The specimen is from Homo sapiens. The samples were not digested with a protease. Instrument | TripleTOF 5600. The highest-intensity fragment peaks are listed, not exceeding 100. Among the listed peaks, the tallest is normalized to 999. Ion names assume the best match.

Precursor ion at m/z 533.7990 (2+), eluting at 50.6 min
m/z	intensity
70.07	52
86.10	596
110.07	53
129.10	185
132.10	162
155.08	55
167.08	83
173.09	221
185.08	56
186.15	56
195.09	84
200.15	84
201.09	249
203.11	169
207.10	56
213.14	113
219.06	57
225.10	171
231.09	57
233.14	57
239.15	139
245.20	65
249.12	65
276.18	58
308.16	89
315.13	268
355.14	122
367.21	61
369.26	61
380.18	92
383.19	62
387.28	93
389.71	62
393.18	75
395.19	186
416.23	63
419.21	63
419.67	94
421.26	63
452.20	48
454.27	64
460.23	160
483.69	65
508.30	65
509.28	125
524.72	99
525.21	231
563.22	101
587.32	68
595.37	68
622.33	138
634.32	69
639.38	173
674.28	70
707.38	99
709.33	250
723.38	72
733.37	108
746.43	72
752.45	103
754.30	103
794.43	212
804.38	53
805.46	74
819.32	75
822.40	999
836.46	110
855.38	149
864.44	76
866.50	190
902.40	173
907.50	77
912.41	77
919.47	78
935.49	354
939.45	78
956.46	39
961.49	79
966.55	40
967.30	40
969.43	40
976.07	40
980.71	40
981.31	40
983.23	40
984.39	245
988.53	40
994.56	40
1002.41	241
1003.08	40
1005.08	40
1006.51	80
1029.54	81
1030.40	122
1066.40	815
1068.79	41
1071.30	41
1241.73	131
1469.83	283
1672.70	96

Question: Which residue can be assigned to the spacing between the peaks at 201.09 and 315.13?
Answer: The interval measures 114.04 and matches asparagine (N), residue mass 114.04.

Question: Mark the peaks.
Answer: y1 132.10 | y6 639.38 | y7 752.45 | y8 866.50 | b2 201.09 | b3 315.13 | b7 709.33 | b8 822.40 | b9 935.49 | b8-H2O 804.38 | a2 173.09 | a9 907.50 | int(HGL) 308.16 | int(HGLL) 421.26 | Imm-H 110.07

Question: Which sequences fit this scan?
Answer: AENISHGLLL
Estimated probability: 0.99